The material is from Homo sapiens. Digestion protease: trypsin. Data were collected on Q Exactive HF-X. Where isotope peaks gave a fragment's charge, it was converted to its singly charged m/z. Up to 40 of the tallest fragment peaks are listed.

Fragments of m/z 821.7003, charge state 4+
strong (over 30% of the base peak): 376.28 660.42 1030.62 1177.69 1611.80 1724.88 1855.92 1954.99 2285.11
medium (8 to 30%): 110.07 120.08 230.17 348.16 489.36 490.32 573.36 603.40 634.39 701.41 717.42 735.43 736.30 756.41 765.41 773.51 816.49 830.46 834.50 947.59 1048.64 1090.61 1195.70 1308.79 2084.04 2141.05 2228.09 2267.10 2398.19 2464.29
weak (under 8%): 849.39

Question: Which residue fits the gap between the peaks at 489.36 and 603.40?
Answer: Between the peaks lies a gap of 114.04, matching asparagine (N), for which the residue mass is 114.04.

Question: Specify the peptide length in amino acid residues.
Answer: Residues: 26.

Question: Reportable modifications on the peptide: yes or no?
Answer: Yes: a TMT 6/10/11-plex tag on the N-terminus, carbamidomethylation on C11 and a TMT 6/10/11-plex tag on K26.

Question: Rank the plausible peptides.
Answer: [TMT6plex]-SNPLDEPVRDC[Carbamidomethyl]VLMVEGSGLLLGNLK[TMT6plex]
Confidence: firm

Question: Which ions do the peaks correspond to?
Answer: 230.17 = tag ion | 376.28 = y(1)+ | 489.36 = y(2)+ | 603.40 = y(3)+ | 660.42 = y(4)+ | 756.41 = b(5)+ | 773.51 = y(5)+ | 1611.80 = b(12)+ | 1724.88 = b(13)+ | 1855.92 = b(14)+ | 1954.99 = b(15)+ | 2084.04 = b(16)+ | 2141.05 = b(17)+ | 2228.09 = b(18)+ | 2267.10 = b(19)-H2O+ | 2285.11 = b(19)+ | 2398.19 = b(20)+

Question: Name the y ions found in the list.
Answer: y1, y2, y3, y4 and y5.

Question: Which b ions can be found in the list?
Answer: b5, b12, b13, b14, b15, b16, b17, b18, b19 and b20.